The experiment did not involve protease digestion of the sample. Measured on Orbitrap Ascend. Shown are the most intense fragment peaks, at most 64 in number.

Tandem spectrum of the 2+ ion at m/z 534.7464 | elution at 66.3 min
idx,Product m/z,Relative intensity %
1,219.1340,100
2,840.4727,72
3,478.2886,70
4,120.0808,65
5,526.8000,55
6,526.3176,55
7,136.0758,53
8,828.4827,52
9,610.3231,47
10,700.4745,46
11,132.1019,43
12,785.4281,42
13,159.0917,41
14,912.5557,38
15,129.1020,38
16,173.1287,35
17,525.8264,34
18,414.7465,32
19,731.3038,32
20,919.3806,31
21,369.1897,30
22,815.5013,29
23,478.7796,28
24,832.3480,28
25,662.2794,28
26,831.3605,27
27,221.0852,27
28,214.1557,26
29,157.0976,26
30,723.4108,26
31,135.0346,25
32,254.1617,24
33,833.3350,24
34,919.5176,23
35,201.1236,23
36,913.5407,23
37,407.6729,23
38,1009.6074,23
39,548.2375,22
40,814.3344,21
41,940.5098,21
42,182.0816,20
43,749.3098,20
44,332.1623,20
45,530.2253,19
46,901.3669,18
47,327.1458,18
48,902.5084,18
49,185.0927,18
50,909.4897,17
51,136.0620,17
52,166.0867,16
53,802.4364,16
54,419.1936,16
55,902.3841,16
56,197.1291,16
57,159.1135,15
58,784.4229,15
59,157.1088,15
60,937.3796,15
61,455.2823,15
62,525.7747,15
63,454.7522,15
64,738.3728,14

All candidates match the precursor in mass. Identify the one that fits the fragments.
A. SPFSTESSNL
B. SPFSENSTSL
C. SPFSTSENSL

Choice B, SPFSENSTSL. The counts of b and y ions that match are 5 for A, 9 for B and 6 for C.

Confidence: secure
Interpreted peaks: 120.0808 (immonium F); 132.1019 (y1); 157.0976 (a2); 185.0927 (b2); 201.1236 (y2-H2O); 219.1340 (y2); 332.1623 (b3); 419.1936 (b4); 530.2253 (b5-H2O); 548.2375 (b5); 662.2794 (b6); 731.3038 (b7-H2O); 749.3098 (b7); 832.3480 (b8-H2O); 833.3350 (b8-NH3); 919.3806 (b9-H2O); 937.3796 (b9)